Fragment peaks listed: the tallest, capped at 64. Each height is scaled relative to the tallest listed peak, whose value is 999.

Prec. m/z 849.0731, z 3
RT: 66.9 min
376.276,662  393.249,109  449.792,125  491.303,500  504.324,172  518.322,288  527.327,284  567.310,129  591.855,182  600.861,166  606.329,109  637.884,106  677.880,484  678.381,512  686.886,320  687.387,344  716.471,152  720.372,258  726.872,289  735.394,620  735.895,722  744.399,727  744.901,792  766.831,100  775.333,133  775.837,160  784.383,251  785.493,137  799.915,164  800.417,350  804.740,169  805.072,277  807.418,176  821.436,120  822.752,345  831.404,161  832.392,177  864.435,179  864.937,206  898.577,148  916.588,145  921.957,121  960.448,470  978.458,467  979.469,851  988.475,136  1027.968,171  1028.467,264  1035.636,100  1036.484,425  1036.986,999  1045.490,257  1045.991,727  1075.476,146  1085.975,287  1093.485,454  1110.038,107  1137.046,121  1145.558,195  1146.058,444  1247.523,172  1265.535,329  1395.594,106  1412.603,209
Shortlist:
1. [TMT6plex]-K[TMT6plex]ES[Phospho]IHFGDDEENDDK[TMT6plex], probability 99%
Modified residues: a TMT 6/10/11-plex tag on the N-terminus, a TMT 6/10/11-plex tag on K1, phosphorylation on S3 and a TMT 6/10/11-plex tag on K15
Chemical formula: C97[13C]12H169N23[15N]3O41P
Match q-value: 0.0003
From protein: EF-hand calcium-binding domain-containing protein, putative (PF3D7_1025000, Q8IJF4)
Protein's organism: Plasmodium falciparum
Precursor neutral mass: 2544.197 Da
Interpreted peaks: 376.276 -> y_1, 393.249 -> b_3-98^2, 449.792 -> b_4-98^2, 491.303 -> y_2, 518.322 -> b_5-98^2, 567.310 -> b_5^2, 591.855 -> b_6-98^2, 606.329 -> y_3, 677.880 -> b_8-98^2, 678.381 -> b_8-98^2+i, 716.471 -> b_2, 720.372 -> y_4, 726.872 -> b_8^2, 735.394 -> b_9-98^2, 735.895 -> b_9-98^2+i, 775.333 -> y_11^2, 775.837 -> y_11^2+i, 784.383 -> b_9^2, 785.493 -> b_3-98, 799.915 -> b_10-98^2, 831.404 -> y_5-18, 832.392 -> y_5-17, 864.435 -> b_11-98^2, 864.937 -> b_11-98^2+i, 898.577 -> b_4-98, 960.448 -> y_6-18, 978.458 -> y_6, 1027.968 -> b_13^2, 1028.467 -> b_13^2+i, 1035.636 -> b_5-98, 1036.484 -> b_14-98^2, 1036.986 -> b_14-98^2+i, 1075.476 -> y_7-18, 1093.485 -> y_7, 1247.523 -> y_9-18, 1265.535 -> y_9, 1412.603 -> y_10

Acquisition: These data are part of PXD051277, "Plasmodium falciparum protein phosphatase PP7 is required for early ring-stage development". The sample comes from Plasmodium falciparum 3D7. Recorded for this sample: strain: 3D7 DiCre PP7-HA:loxP; material: schizonts (saponin-lysed parasite pellet); medium: RPMI 1640 with Albumax II in human erythrocytes; extract: SMOAC phosphopeptide enrichment, basic reversed-phase fractionation; tmt channels: vehicle (DMSO) vs rapamycin-induced PP7 disruption, 5 each; fraction: fraction 4. The protease here was trypsin. Mass spectrometer Orbitrap Eclipse, fragmentation CID.